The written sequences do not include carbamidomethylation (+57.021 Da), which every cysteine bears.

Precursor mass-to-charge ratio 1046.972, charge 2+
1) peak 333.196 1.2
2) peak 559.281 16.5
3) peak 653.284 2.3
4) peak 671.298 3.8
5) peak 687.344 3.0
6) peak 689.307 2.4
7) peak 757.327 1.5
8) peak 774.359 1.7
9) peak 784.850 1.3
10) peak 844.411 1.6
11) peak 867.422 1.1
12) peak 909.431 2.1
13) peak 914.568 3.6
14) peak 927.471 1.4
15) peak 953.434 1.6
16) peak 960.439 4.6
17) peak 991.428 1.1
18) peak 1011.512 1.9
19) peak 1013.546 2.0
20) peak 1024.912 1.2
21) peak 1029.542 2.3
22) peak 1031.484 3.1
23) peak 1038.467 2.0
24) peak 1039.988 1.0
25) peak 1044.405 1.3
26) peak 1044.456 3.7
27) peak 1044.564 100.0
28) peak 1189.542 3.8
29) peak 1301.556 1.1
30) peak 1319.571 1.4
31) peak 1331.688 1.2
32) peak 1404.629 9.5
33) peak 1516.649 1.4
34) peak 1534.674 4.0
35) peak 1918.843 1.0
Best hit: DASQSTVSQSAADASQPEASR
Probability correct: 90%
Other possibilities: none
Mods: none | Elemental formula: C81H133N27O38 | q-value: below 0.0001 | Neutral mass: 2091.929 Da | Residues the ladder does not order: D1-V7, S8-Q9, D13-A14, P17-S20
Fragment ions:
- 559.281: y5
- 1404.629: y14
- 960.439: y9
- 1534.674: b16
- 671.298: b7-H2O
- 1189.542: y12
- 1044.456: b11-H2O
- 1031.484: y10
- 687.344: y6
- 689.307: b7
- 1038.467: precursor-NH3 2+
- 774.359: y7
- 1516.649: b16-H2O
- 1319.571: b14
- 1301.556: b14-H2O
- 991.428: b10
- 1918.843: b20

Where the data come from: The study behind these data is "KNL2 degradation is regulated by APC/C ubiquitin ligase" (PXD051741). The sample was taken from Arabidopsis thaliana. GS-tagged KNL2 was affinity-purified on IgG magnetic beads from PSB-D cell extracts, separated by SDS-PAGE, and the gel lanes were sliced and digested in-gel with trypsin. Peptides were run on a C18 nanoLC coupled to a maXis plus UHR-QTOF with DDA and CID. Recorded for this sample: extract: IgG bead affinity purification, in-gel tryptic digest. Proteins were cut into peptides with trypsin. Instrument: maXis.